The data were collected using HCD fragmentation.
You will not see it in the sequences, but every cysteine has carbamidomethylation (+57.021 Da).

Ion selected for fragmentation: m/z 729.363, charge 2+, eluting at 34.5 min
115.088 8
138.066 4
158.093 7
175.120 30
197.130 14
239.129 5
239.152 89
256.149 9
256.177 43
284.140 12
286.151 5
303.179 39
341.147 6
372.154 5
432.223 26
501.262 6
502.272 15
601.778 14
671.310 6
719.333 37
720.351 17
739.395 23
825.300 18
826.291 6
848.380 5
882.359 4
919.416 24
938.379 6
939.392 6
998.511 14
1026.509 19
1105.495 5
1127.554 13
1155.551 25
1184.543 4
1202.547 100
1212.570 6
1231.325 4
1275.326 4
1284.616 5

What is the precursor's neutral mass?
Neutral mass: 1456.711 Da; formula: (m/z − 1.00728) × 2.

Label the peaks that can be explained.
* 175.120 = y1 +R
* 303.179 = y3 +GA
* 432.223 = y4 +E
* 719.333 = y7 +GTE
* 848.380 = y8 +E
* 919.416 = y9 +A
* 1105.495 = y10 +W
* 1202.547 = y11 +P
* 601.778 = y11++
* 256.177 = b2 +VR
* 739.395 = b6
* 1026.509 = b9 +GTE
* 1155.551 = b10 +E
* 1212.570 = b11 +G
* 158.093 = y1-NH3
* 286.151 = y3-NH3
* 1184.543 = y11-H2O
* 671.310 = y12-NH3++
* 239.152 = b2-NH3
* 998.511 = a9
* 1127.554 = a10
* 720.351 = precursor-H2O++
* 284.140 = int PW

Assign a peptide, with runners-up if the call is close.
VRPWAEGTEEGAR [99%]

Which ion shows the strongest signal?
m/z 1202.547, ion y11, the last 11 residues (PWAEGTEEGAR), charge 1+.

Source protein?
Protein OS-9 (OS9, Q13438), residues 596 to 608.

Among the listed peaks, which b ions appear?
b2, b6, b9, b10 and b11.

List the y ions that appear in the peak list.
y1, y3, y4, y7, y8, y9, y10 and y11.